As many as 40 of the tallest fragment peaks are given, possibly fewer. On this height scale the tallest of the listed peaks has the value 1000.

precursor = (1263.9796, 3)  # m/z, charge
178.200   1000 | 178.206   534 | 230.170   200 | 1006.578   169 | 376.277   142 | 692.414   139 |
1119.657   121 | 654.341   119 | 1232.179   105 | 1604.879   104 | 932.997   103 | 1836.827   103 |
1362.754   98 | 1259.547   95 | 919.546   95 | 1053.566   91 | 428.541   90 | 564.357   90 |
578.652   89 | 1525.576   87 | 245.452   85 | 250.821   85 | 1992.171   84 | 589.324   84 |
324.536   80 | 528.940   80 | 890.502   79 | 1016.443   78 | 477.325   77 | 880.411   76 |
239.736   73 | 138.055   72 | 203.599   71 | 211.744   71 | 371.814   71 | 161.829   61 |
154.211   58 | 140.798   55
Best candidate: (tmt)-EASHAGSWYTASGPQLNAQLEGWLSQVQSTK(tmt), 90%
Molecular formula: C162[13C]8H259N43[15N]2O53
Calculated monoisotopic mass: 3788.9164 Da
Mass error: +0.2 ppm
Organism: Mus musculus
Precursor neutral mass: 3788.917 Da
Order not shown by the fragments: E1-H4, A5-Q15, L16-Q19, L20-E21, G22-W23, Q26-V27
Identified fragments: whole tag = 230.170, y1 = 376.277, y2 = 477.325, y3 = 564.357, b4 = 654.341, y4 = 692.414, b15^2 = 880.411, y6 = 919.546, y7 = 1006.578, y8 = 1119.657, y10 = 1362.754, y12 = 1604.879

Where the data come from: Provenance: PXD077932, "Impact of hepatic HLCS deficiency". The sample material stems from Mus musculus. Conditions of this sample: run type: fraction series; material: liver; genotype: Hlcs floxed; time: 24 h fasted; tmt mix: eGFP-injected control and iCre-injected Hlcs liver knockout; fraction: 9. The proteins underwent trypsin digestion. The instrument in this experiment was Orbitrap Fusion Lumos; ions were fragmented by HCD.